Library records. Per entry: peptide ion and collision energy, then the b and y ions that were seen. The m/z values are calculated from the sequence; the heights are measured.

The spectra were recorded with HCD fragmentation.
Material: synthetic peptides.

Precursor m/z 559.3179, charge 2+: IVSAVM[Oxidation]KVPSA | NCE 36
177.087=13 (y2+)
213.160=57 (b2+)
274.140=100 (y3+)
300.192=12 (b3+)
371.229=10 (b4+)
373.208=8 (y4+)
374.207=11 (y7++)
409.726=2 (y8++)
470.297=7 (b5+)
501.303=12 (y5+)
617.333=5 (b6+)
648.339=15 (y6+)
745.428=6 (b7+)
747.407=4 (y7+)
818.444=1 (y8+)
844.496=9 (b8+)
905.476=6 (y9+)
1004.544=1 (y10+)

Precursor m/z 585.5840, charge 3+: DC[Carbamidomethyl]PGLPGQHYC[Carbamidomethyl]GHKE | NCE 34
148.060=30 (y1+)
207.111=1 (y3++)
276.065=60 (b2+)
276.155=40 (y2+)
373.118=1 (b3+)
413.214=7 (y3+)
430.139=3 (b4+)
465.698=4 (y7++)
470.236=6 (y4+)
481.711=2 (b9++)
558.238=6 (y9++)
606.764=100 (y10++)
630.266=9 (y5+)
663.306=10 (y11++)
691.817=10 (y12++)
740.344=44 (y13++)
793.330=9 (y6+)
930.389=7 (y7+)
1115.469=4 (y9+)
1212.521=13 (y10+)

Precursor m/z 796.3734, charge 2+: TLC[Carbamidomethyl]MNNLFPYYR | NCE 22
175.119=7 (y1+)
215.139=8 (b2+)
338.182=5 (y2+)
375.170=11 (b3+)
501.246=3 (y3+)
506.210=2 (b4+)
598.298=100 (y4+)
620.253=2 (b5+)
689.308=45 (y10++)
734.296=3 (b6+)
745.367=46 (y5+)
745.850=2 (y11++)
847.380=11 (b7+)
858.451=8 (y6+)
972.494=9 (y7+)
994.448=12 (b8+)
1086.537=17 (y8+)
1217.577=16 (y9+)
1377.608=18 (y10+)
1417.628=2 (b11+)

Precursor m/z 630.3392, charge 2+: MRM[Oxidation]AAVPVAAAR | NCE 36
175.119=74 (y1+)
246.156=4 (y2+)
288.149=30 (b2+)
387.193=12 (b7++)
472.246=4 (b9++)
584.352=100 (y6+)
676.327=20 (b6+)
683.420=31 (y7+)
754.457=38 (y8+)
825.494=52 (y9+)
872.448=5 (b8+)
943.485=5 (b9+)
972.530=7 (y10+)

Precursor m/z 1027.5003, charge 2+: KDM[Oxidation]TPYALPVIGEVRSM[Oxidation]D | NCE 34
244.129=17 (b2+)
391.165=9 (b3+)
492.212=17 (b4+)
524.213=6 (y4+)
623.282=19 (y5+)
752.324=7 (y6+)
752.328=7 (b6+)
781.898=4 (y14++)
809.346=20 (y7+)
823.365=12 (b7+)
922.430=11 (y8+)
936.450=23 (b8+)
1118.551=100 (y10+)
1231.635=19 (y11+)
1302.672=8 (y12+)
1302.676=8 (b12+)
1562.788=10 (y14+)

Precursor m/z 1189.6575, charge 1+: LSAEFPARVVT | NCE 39
201.123=43 (b2+)
272.160=38 (b3+)
401.203=95 (b4+)
474.303=16 (y4+)
545.341=8 (y5+)
548.271=27 (b5+)
642.393=68 (y6+)
645.324=9 (b6+)
716.361=6 (b7+)
789.462=93 (y7+)
872.462=100 (b8+)
918.504=7 (y8+)
971.531=22 (b9+)
989.541=20 (y9+)
1070.599=26 (b10+)
1076.573=5 (y10+)

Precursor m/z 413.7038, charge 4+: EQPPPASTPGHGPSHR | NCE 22
175.119=4 (y1+)
248.635=1 (y4++)
258.108=12 (b2+)
277.146=2 (y5++)
282.144=13 (y8+++)
312.178=1 (y2+)
315.827=2 (y9+++)
345.675=16 (y6++)
355.161=7 (b3+)
374.186=6 (y7++)
400.867=5 (y12+++)
422.712=100 (y8++)
433.218=21 (y13+++)
452.214=31 (b4+)
465.569=41 (y14+++)
473.236=14 (y9++)
496.263=7 (y4+)
508.255=5 (y15+++)
516.752=30 (y10++)
549.267=2 (b5+)
550.262=1 (b11++)
552.271=17 (y11++)
553.284=20 (y5+)
600.797=17 (y12++)
620.304=4 (b6+)
649.323=4 (y13++)
690.343=2 (y6+)
707.336=2 (b7+)
747.365=2 (y7+)
808.384=1 (b8+)
844.417=5 (y8+)

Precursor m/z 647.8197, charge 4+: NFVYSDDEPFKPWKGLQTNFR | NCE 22
175.119=1 (y1+)
262.119=29 (b2+)
361.187=24 (b3+)
482.272=1 (y8++)
524.250=2 (b4+)
537.278=1 (y4+)
540.300=1 (y13+++)
583.314=2 (y14+++)
611.282=1 (b5+)
621.656=2 (y15+++)
623.838=2 (y10++)
659.999=4 (y16+++)
665.337=1 (y5+)
687.886=1 (y11++)
689.009=22 (y17+++)
743.364=100 (y18+++)
776.387=62 (y19+++)
809.946=2 (y13++)
825.409=1 (y20+++)
835.442=1 (y7+)
874.468=1 (y14++)
931.981=1 (y15++)
1033.010=2 (y17++)